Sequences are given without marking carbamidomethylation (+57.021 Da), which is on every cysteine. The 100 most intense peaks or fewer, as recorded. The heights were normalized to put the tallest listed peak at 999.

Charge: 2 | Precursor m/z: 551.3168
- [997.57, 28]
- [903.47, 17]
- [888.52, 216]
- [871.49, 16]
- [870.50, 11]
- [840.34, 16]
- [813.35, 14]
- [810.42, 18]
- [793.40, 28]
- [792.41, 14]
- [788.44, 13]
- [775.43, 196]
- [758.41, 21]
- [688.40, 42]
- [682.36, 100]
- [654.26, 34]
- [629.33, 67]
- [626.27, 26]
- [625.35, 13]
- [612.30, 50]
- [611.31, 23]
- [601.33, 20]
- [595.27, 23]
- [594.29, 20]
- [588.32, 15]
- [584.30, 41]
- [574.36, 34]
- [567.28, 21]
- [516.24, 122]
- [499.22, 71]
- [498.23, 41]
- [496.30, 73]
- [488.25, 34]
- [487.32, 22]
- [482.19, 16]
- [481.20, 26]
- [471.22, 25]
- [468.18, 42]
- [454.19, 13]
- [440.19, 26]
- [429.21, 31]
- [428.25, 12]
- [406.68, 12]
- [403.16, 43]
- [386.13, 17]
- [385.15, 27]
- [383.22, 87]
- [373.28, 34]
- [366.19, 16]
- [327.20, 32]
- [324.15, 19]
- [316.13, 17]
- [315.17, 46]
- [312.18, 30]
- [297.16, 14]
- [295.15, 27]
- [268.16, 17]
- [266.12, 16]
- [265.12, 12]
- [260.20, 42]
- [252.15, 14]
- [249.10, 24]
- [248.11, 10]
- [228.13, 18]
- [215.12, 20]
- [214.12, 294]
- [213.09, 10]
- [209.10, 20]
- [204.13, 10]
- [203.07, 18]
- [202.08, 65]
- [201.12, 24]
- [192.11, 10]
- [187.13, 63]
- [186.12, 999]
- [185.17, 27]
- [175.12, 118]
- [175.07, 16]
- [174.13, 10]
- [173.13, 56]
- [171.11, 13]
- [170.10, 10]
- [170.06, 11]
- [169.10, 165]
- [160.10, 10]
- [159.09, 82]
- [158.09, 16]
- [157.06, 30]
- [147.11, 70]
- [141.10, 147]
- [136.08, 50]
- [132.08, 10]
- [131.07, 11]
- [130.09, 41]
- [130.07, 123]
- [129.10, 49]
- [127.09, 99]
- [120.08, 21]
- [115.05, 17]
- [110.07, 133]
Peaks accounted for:
129.10 y1-H2O
130.09 y1-NH3
147.11 y1
173.13 int IS-CO
174.13 int IS-CO iso1
186.12 a2
187.13 a2 iso1
201.12 int IS
202.08 int SN
214.12 b2
215.12 b2 iso1
228.13 int NL
260.20 y2
297.16 int ISN-H2O
315.17 int ISN
316.13 int NSN
327.20 b3
373.28 y3
403.16 int SNSN
428.25 int SNLI
429.21 int NSNL
487.32 y4
574.36 y5
688.40 y6
758.41 y7-NH3
775.43 y7
870.50 y8-H2O
871.49 y8-NH3
888.52 y8
Top candidate: NVISNSNLIK 99%
Modified residues: none
Elemental formula: C47H84N14O16
Calculated mass: 1100.6190 Da
Precursor mass error: +0.1 ppm
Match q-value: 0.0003

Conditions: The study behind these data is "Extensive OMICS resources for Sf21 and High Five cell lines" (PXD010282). The study's record names Spodoptera frugiperda and Trichoplusia ni. For digestion, trypsin was used. The software merged each recognised isotope cluster into one peak at charge 1.